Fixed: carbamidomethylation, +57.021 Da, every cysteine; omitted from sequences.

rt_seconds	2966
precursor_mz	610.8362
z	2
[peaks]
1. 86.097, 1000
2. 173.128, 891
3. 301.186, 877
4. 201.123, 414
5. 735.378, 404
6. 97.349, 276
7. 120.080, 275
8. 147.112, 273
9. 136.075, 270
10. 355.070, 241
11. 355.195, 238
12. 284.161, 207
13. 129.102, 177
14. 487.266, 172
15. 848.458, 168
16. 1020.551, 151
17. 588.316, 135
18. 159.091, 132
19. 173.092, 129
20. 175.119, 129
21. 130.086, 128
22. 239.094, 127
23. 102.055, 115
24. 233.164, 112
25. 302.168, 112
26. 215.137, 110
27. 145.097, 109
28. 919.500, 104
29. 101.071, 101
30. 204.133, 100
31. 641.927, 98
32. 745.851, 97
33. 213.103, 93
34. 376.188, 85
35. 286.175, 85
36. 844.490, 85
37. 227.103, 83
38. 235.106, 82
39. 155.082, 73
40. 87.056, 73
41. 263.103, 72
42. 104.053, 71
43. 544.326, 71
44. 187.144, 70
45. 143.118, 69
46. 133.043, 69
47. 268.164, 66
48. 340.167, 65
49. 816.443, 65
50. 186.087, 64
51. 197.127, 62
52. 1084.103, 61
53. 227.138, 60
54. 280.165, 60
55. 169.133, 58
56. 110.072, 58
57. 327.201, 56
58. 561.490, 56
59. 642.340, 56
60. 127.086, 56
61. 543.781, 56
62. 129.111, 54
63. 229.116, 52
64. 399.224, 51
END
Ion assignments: 147.112 [y1 +K], 204.133 [y2 +G], 301.186 [y3 +P], 487.266 [y4 +W], 588.316 [y5 +T], 735.378 [y6 +F], 848.458 [y7 +I], 919.500 [y8 +A], 1020.551 [y9 +T], 201.123 [b2 +SL], 302.168 [b3 +T], 129.102 [y1-18], 130.086 [y1-17], 284.161 [b3-18], 355.195 [b4-18], 173.128 [a2], 127.086 [PG-28 internal], 145.097 [TA-28 internal], 155.082 [PG internal], 173.092 [TA internal], 187.144 [LT-28 internal], 197.127 [LT-18 internal], 215.137 [LT internal], 268.164 [LTA-18 internal], 286.175 [LTA internal], 86.097 [Imm-L/I], 120.080 [Imm-F], 159.091 [Imm-W]
Top hit: SLTAIFTWPGK
Posterior probability: 0.99
Molecular formula: C59H89N13O15 | Calculated monoisotopic mass: 1219.6601 Da | Matched intensity: 67% | Bond coverage: 9 of 10

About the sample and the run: Biological source: Canis lupus lupus. The study tests whether an injectable silk fibroin hydrogel containing magnetic nanohydroxyapatite and/or osteogenic growth peptide promotes osteogenic differentiation of canine periodontal ligament stem cells. Proteomics of cells cultured with the different hydrogel formulations was used to identify the signalling pathways involved. Digestion enzyme: trypsin. Acquisition instrument: Q Exactive.